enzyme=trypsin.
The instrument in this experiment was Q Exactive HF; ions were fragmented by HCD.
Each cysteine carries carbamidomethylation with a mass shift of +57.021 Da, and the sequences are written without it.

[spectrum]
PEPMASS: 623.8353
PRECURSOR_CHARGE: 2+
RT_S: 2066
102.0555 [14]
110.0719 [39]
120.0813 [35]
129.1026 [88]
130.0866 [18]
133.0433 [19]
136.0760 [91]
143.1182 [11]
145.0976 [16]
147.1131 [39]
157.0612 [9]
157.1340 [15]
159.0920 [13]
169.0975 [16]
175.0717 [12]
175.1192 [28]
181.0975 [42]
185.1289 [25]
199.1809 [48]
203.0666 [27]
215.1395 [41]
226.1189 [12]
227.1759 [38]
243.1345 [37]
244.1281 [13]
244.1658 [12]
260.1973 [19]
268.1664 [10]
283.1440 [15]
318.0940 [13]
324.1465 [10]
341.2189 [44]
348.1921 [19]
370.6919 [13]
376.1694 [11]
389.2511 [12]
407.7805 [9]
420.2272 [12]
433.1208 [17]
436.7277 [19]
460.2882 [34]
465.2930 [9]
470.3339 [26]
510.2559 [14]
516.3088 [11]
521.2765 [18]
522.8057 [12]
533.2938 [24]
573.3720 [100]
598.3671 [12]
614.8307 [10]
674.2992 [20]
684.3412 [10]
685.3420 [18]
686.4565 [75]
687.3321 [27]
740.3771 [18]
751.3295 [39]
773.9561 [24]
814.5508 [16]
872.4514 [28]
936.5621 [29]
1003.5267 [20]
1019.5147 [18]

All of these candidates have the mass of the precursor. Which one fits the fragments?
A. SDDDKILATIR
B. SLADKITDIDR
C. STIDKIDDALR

A, sequence SDDDKILATIR. b and y ions matched to peaks: 13 for A, 1 for B and 1 for C.

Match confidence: very strong, 99%
Peak assignments:
a2: 175.0717
y1: 175.1192
b2: 203.0666
b3: 318.0940
y3: 389.2511
y7^2: 407.7805
b4: 433.1208
y4: 460.2882
y8^2: 465.2930
y9^2: 522.8057
y5: 573.3720
p-18^2: 614.8307
b6: 674.2992
y6: 686.4565
y7: 814.5508